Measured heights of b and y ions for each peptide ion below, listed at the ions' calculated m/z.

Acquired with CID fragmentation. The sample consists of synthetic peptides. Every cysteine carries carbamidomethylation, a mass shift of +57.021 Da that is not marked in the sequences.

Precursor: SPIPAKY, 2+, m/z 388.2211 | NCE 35
m=182.081;h=6.0 (y1)
m=185.092;h=11.0 (b2)
m=239.637;h=2.0 (y4++)
m=296.179;h=24.0 (y5++)
m=297.684;h=6.0 (b6++)
m=298.176;h=35.0 (b3)
m=310.176;h=3.0 (y2)
m=344.705;h=13.0 (y6++)
m=381.213;h=1.0 (y3)
m=466.266;h=1.0 (b5)
m=478.266;h=100.0 (y4)
m=591.350;h=20.0 (y5)
m=594.361;h=6.0 (b6)

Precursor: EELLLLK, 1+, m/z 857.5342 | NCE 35
m=259.092;h=8.0 (b2)
m=260.197;h=8.0 (y2)
m=372.177;h=49.0 (b3)
m=373.281;h=36.0 (y3)
m=485.261;h=69.0 (b4)
m=486.365;h=21.0 (y4)
m=598.345;h=100.0 (b5)
m=599.449;h=71.0 (y5)
m=711.429;h=39.0 (b6)
m=728.492;h=18.0 (y6)

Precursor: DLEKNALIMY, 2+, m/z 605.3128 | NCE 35
m=182.081;h=7.0 (y1)
m=229.118;h=2.0 (b2)
m=313.122;h=47.0 (y2)
m=358.161;h=2.0 (b3)
m=392.714;h=2.0 (b7++)
m=426.206;h=9.0 (y3)
m=449.256;h=22.0 (b8++)
m=486.256;h=3.0 (b4)
m=491.257;h=3.0 (y8++)
m=514.776;h=43.0 (b9++)
m=539.290;h=4.0 (y4)
m=671.336;h=5.0 (b6)
m=724.370;h=1.0 (y6)
m=784.420;h=19.0 (b7)
m=852.465;h=3.0 (y7)
m=897.504;h=100.0 (b8)
m=981.507;h=4.0 (y8)
m=1028.544;h=20.0 (b9)

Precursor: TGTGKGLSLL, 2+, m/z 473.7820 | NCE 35
m=159.076;h=7.0 (b2)
m=223.124;h=1.0 (b5++)
m=245.186;h=20.0 (y2)
m=260.124;h=14.0 (b3)
m=315.713;h=8.0 (y6++)
m=317.146;h=5.0 (b4)
m=332.218;h=17.0 (y3)
m=344.224;h=7.0 (y7++)
m=394.747;h=56.0 (y8++)
m=408.235;h=100.0 (b9++)
m=423.258;h=7.0 (y9++)
m=445.302;h=60.0 (y4)
m=502.324;h=7.0 (y5)
m=615.346;h=18.0 (b7)
m=630.419;h=5.0 (y6)
m=687.440;h=24.0 (y7)
m=702.378;h=31.0 (b8)
m=788.488;h=23.0 (y8)
m=815.462;h=87.0 (b9)
m=845.509;h=3.0 (y9)

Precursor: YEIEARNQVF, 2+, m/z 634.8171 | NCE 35
m=265.155;h=9.0 (y2)
m=293.113;h=14.0 (b2)
m=406.197;h=5.0 (b3)
m=488.764;h=7.0 (y8++)
m=502.743;h=21.0 (b8++)
m=507.256;h=2.0 (y4)
m=535.240;h=6.0 (b4)
m=552.278;h=100.0 (b9++)
m=553.285;h=2.0 (y9++)
m=606.277;h=3.0 (b5)
m=663.357;h=5.0 (y5)
m=734.394;h=7.0 (y6)
m=762.378;h=6.0 (b6)
m=863.437;h=9.0 (y7)
m=876.421;h=2.0 (b7)
m=976.521;h=12.0 (y8)
m=1004.480;h=11.0 (b8)
m=1103.548;h=3.0 (b9)

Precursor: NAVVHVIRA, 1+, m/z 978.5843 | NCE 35
m=285.156;h=1.0 (b3)
m=359.240;h=2.0 (y3)
m=384.224;h=3.0 (b4)
m=458.309;h=7.0 (y4)
m=521.283;h=44.0 (b5)
m=595.367;h=11.0 (y5)
m=620.352;h=84.0 (b6)
m=694.436;h=7.0 (y6)
m=733.436;h=40.0 (b7)
m=793.504;h=7.0 (y7)
m=864.541;h=8.0 (y8)
m=889.537;h=100.0 (b8)

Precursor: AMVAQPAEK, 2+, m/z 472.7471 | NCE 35
m=147.113;h=2.0 (y1)
m=203.085;h=42.0 (b2)
m=276.155;h=2.0 (y2)
m=302.153;h=26.0 (b3)
m=371.708;h=36.0 (y7++)
m=373.190;h=16.0 (b4)
m=437.229;h=6.0 (y8++)
m=444.245;h=35.0 (y4)
m=501.249;h=19.0 (b5)
m=572.304;h=26.0 (y5)
m=643.341;h=72.0 (y6)
m=669.339;h=2.0 (b7)
m=742.409;h=100.0 (y7)
m=798.381;h=7.0 (b8)

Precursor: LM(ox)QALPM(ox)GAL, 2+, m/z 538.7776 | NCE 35
m=389.185;h=2.0 (b3)
m=460.222;h=9.0 (b4)
m=504.249;h=100.0 (y5)
m=573.307;h=92.0 (b5)
m=617.333;h=6.0 (y6)
m=688.370;h=1.0 (y7)
m=817.395;h=3.0 (b7)
m=874.416;h=2.0 (b8)
m=945.453;h=3.0 (b9)

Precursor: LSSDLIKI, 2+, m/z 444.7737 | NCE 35
m=132.102;h=16.7 (y1)
m=201.123;h=42.6 (b2)
m=260.197;h=46.3 (y2)
m=288.155;h=5.6 (b3)
m=344.716;h=3.7 (y6++)
m=373.281;h=18.5 (y3)
m=379.226;h=62.9 (b7++)
m=388.232;h=14.8 (y7++)
m=403.182;h=9.3 (b4)
m=486.365;h=9.3 (y4)
m=516.266;h=13.0 (b5)
m=601.392;h=14.8 (y5)
m=629.350;h=55.6 (b6)
m=688.424;h=100.0 (y6)
m=757.445;h=66.7 (b7)
m=775.456;h=33.3 (y7)

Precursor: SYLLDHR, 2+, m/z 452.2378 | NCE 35
m=175.119;h=6.0 (y1)
m=251.103;h=63.0 (b2)
m=270.648;h=2.0 (y4++)
m=312.178;h=60.0 (y2)
m=327.190;h=70.0 (y5++)
m=364.187;h=40.0 (b3)
m=365.182;h=5.0 (b6++)
m=408.722;h=14.0 (y6++)
m=427.205;h=44.0 (y3)
m=477.271;h=5.0 (b4)
m=540.289;h=82.0 (y4)
m=592.298;h=8.0 (b5)
m=653.373;h=100.0 (y5)
m=729.357;h=6.0 (b6)

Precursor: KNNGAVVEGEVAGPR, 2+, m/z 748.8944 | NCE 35
m=243.145;h=4.0 (b2)
m=272.172;h=2.0 (y2)
m=329.193;h=8.0 (y3)
m=342.195;h=5.0 (b7++)
m=343.185;h=2.0 (y7++)
m=357.188;h=8.0 (b3)
m=400.230;h=10.0 (y4)
m=406.717;h=2.0 (b8++)
m=407.706;h=3.0 (y8++)
m=414.210;h=2.0 (b4)
m=435.227;h=1.0 (b9++)
m=457.241;h=2.0 (y9++)
m=485.247;h=8.0 (b5)
m=499.299;h=21.0 (y5)
m=542.293;h=2.0 (y11++)
m=549.283;h=4.0 (b11++)
m=570.804;h=8.0 (y12++)
m=584.315;h=21.0 (b6)
m=613.312;h=4.0 (b13++)
m=627.826;h=3.0 (y13++)
m=628.341;h=8.0 (y6)
m=661.839;h=3.0 (b14++)
m=683.383;h=17.0 (b7)
m=684.847;h=30.0 (y14++)
m=685.363;h=72.0 (y7)
m=812.426;h=14.0 (b8)
m=814.405;h=62.0 (y8)
m=869.448;h=2.0 (b9)
m=913.474;h=100.0 (y9)
m=998.490;h=9.0 (b10)
m=1012.542;h=64.0 (y10)
m=1083.579;h=16.0 (y11)
m=1097.559;h=5.0 (b11)
m=1140.601;h=22.0 (y12)
m=1168.596;h=8.0 (b12)
m=1225.617;h=4.0 (b13)
m=1254.644;h=26.0 (y13)
m=1368.687;h=22.0 (y14)

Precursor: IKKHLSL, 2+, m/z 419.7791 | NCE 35
m=132.102;h=3.0 (y1)
m=219.134;h=23.0 (y2)
m=242.186;h=27.0 (b2)
m=310.716;h=9.0 (b5++)
m=332.218;h=7.0 (y3)
m=354.232;h=70.0 (b6++)
m=363.237;h=68.0 (y6++)
m=370.281;h=21.0 (b3)
m=469.277;h=39.0 (y4)
m=507.340;h=7.0 (b4)
m=597.372;h=100.0 (y5)
m=620.424;h=25.0 (b5)
m=707.456;h=7.0 (b6)
m=725.467;h=26.0 (y6)

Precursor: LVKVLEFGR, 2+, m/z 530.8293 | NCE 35
m=213.160;h=2.0 (b2)
m=232.140;h=2.0 (y2)
m=341.255;h=7.0 (b3)
m=379.209;h=15.0 (y3)
m=424.753;h=100.0 (y7++)
m=440.323;h=24.0 (b4)
m=474.287;h=11.0 (y8++)
m=508.251;h=18.0 (y4)
m=553.407;h=7.0 (b5)
m=621.336;h=53.0 (y5)
m=682.450;h=9.0 (b6)
m=720.404;h=49.0 (y6)
m=829.518;h=1.0 (b7)
m=848.499;h=20.0 (y7)